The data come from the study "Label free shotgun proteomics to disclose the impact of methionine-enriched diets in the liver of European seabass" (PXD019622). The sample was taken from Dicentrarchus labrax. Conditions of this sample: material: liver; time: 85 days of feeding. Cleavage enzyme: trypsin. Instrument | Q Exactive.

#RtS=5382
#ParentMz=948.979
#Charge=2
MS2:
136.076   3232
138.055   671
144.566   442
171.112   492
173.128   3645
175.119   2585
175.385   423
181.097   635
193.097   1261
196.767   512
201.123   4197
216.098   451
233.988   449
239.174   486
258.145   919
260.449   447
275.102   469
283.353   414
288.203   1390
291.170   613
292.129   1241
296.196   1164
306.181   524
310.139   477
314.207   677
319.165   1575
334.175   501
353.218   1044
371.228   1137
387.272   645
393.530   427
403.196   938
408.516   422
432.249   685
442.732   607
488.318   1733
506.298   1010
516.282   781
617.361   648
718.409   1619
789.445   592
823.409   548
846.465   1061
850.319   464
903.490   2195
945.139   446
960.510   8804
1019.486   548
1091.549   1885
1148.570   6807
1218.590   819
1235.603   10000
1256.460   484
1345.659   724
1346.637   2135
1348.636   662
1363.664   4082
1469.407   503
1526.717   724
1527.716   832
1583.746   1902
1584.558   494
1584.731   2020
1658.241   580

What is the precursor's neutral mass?
1895.943 Da; that is (m/z − 1.00728) times 2.

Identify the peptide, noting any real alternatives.
SLLGYQSGMGGGATETVIR
Certainty: very high, 99%
Could also be: -

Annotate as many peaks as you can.
immonium Y 136.08; internal LG 171.11; a2+ 173.13; y1+ 175.12; b2+ 201.12; internal QS 216.10; y2+ 288.20; internal YQ 292.13; b3-H2O+ 296.20; b3+ 314.21; internal LGY 334.18; b4-H2O+ 353.22; b4+ 371.23; y3+ 387.27; y4+ 488.32; b5-H2O+ 516.28; y5+ 617.36; y6+ 718.41; y7+ 789.45; y8+ 846.47; y9+ 903.49; y10+ 960.51; y11+ 1091.55; y12+ 1148.57; y13+ 1235.60; y14-H2O+ 1345.66; y14-NH3+ 1346.64; y14+ 1363.66; y15+ 1526.72; y15+ 13C 1527.72; y16+ 1583.75

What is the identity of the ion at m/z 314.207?
The annotation at m/z 314.207 is b3+, which stands for the first 3 residues (SLL), charge 1+.

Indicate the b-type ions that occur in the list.
b2, b3 and b4.

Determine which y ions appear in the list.
y1, y2, y3, y4, y5, y6, y7, y8, y9, y10, y11, y12, y13, y14, y15 and y16.